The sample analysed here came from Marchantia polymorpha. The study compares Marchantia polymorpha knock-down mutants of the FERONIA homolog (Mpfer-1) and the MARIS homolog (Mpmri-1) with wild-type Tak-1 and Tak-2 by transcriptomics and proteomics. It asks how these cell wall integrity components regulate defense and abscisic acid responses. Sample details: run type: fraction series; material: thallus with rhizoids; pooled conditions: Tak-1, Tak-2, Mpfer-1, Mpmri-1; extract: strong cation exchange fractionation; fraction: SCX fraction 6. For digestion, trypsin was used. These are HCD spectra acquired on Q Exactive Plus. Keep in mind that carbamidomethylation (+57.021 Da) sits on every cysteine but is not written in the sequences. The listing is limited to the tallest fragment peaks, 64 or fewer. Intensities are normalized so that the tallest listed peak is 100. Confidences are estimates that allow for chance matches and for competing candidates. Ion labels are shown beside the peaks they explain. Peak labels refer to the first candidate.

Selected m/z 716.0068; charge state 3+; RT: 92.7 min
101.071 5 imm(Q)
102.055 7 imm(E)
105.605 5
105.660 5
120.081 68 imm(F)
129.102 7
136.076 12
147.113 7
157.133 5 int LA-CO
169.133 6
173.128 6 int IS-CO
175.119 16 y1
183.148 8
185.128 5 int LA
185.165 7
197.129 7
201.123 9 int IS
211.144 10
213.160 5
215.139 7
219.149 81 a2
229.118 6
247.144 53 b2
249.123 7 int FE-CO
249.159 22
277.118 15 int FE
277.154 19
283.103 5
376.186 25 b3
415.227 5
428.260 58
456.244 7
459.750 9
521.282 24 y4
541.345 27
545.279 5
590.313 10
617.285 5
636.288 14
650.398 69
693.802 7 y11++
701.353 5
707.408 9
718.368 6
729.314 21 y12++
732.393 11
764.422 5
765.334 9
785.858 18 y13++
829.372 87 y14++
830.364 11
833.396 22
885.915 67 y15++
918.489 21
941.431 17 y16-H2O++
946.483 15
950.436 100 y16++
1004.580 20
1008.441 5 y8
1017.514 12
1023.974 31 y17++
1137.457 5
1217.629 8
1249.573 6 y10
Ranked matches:
* VFEISLADLQQDEDQAFR plus a sodium ion in place of a proton (+21.982 Da), site not determined - good, 90%